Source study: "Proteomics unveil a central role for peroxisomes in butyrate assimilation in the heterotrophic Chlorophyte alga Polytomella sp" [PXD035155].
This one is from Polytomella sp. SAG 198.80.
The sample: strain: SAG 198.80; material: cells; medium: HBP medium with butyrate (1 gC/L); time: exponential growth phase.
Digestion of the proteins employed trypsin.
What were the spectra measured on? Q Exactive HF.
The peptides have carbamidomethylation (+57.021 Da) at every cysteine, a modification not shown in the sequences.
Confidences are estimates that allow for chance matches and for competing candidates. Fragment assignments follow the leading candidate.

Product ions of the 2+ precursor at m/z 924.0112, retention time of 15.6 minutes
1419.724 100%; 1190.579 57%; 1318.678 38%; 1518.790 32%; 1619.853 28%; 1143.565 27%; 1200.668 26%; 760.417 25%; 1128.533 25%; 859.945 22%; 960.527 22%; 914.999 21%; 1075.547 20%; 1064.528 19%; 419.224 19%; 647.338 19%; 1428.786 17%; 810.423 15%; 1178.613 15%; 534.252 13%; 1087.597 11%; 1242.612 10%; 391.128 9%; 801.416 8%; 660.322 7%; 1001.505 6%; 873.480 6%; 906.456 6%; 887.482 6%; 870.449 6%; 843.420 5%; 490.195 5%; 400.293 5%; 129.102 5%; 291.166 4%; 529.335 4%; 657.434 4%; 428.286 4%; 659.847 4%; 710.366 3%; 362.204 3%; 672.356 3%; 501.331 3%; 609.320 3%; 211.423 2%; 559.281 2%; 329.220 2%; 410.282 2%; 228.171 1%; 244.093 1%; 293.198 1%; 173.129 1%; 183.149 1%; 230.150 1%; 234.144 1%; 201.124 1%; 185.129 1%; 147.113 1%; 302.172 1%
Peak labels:
- y1, 147.11
- y2, 234.14
- y3, 291.17
- y4, 362.20
- y5, 419.22
- y6, 534.25
- y7, 647.34
- y8, 760.42
- y10, 960.53
- y11, 1075.55
- y12, 1190.58
- y13, 1318.68
- y13 2+, 659.85
- y14, 1419.72
- y14 2+, 710.37
- y15, 1518.79
- y16, 1619.85
- y16 2+, 810.42
- b2, 228.17
- b3, 329.22
- b4, 428.29
- b5, 529.34
- b6, 657.43
- b8, 887.48
- b10, 1087.60
- b11, 1200.67
- b13, 1428.79
- y1-H2O, 129.10
- y16-H2O 2+, 801.42
- b4-H2O, 410.28
- b8-NH3, 870.45
- a4, 400.29
- precursor-H2O 2+, 915.00
- int(VT-CO), 173.13
- int(VT), 201.12
- int(TK), 230.15
- int(DGA), 244.09
- int(TVT), 302.17
Possible identities:
1. KVTVTKDDSIILDGAGSK | 99%
PTMs: none
Elemental formula: C79H139N21O29
Precursor mass error: +1.7 ppm
Cleavages seen: 15 of 17
Order taken from the database: K1-V2, S9-I10